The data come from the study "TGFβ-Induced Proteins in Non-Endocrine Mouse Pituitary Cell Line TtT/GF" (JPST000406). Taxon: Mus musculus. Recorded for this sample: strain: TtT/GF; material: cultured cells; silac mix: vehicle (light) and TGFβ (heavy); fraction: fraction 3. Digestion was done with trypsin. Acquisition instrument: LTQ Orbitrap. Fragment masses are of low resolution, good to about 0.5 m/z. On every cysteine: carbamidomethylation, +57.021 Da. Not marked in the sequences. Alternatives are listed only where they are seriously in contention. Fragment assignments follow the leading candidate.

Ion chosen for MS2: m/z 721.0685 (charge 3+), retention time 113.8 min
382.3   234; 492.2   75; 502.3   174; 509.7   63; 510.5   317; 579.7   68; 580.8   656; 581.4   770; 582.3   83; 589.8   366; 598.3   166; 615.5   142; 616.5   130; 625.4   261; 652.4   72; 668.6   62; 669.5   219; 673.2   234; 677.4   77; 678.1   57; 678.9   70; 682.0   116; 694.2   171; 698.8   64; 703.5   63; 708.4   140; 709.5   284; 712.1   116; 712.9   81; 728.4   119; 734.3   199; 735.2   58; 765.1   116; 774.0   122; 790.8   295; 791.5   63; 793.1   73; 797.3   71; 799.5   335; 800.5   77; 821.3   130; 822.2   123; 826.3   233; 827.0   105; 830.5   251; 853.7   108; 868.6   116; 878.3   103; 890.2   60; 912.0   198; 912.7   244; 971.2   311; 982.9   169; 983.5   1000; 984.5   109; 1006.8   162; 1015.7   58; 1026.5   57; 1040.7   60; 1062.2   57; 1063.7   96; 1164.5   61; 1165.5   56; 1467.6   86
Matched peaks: y3 +TQK[Label:13C(6)] 382.3, y4 +Q 510.5, y5 +A 581.4, y11²⁺ 589.8, y12²⁺ +A 625.4, y13²⁺ +I 682.0, y15²⁺ +LA 774.0, y16²⁺ +I 830.5, y20²⁺ 1015.7, b5 502.3, b6 +I 615.5, b7 +L 728.4, b8 +A 799.5, b9 +I 912.7, b10 +A 983.5, b11 +G 1040.7, b14²⁺ +GQE 678.1, b17²⁺ +LLA 826.3, y6-NH3 677.4, y13-H2O²⁺ 673.2, y15-H2O²⁺ 765.1, y17-H2O²⁺ 878.3, y19-H2O²⁺ 971.2, y20-H2O²⁺ 1006.8, y5+i 582.3, b8+i 800.5, b10+i 984.5
Ranked matches:
  MADAIILAIAGGQELLAQTQK[Label:13C(6)] (very strong, 99%)
PTMs: a heavy SILAC label on K21
Precursor error: -3.8 ppm
Matched intensity: 57%
Bonds covered: 12 of 20
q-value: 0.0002
Residues the ladder does not order: A2-I5, G12-E14, T19-K21